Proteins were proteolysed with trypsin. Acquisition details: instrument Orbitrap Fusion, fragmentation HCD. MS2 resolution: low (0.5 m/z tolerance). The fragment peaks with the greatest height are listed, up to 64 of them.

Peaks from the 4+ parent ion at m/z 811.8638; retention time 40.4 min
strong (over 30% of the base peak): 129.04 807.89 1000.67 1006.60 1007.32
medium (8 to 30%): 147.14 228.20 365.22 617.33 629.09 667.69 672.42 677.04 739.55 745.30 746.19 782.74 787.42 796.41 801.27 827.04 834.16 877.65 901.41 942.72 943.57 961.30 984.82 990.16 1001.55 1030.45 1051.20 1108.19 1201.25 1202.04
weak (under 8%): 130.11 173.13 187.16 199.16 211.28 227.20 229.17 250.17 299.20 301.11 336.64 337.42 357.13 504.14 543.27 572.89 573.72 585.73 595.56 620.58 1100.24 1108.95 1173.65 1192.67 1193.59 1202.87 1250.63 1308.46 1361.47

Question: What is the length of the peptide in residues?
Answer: It has 30 residues.

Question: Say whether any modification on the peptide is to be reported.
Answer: Nope.

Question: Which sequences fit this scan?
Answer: {"VKAEDSDVGENTDMTYHLREESGSGGDAFK": 0.99}

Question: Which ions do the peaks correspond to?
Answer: 129.04 is y1-H2O+, 147.14 is y1+, 228.20 is b2+, 299.20 is b3+, 365.22 is y3+, 543.27 is b5+, 572.89 is b11++, 629.09 is y17+++, 677.04 is y13++, 745.30 is b7+, 746.19 is b7+ M+1, 801.27 is y22+++, 827.04 is y15++, 834.16 is y23+++, 877.65 is y16++, 901.41 is b9+, 942.72 is y17++, 1000.67 is y18++, 1006.60 is y28+++, 1030.45 is b10+, 1051.20 is y19++, 1108.19 is y20++, 1201.25 is y22++, 1250.63 is y23++

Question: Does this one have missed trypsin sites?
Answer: 2 skipped, after K2 and R19.

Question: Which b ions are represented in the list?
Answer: b2, b3, b5, b7, b9, b10 and b11.

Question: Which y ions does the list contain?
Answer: y1, y3, y13, y15, y16, y17, y18, y19, y20, y22, y23 and y28.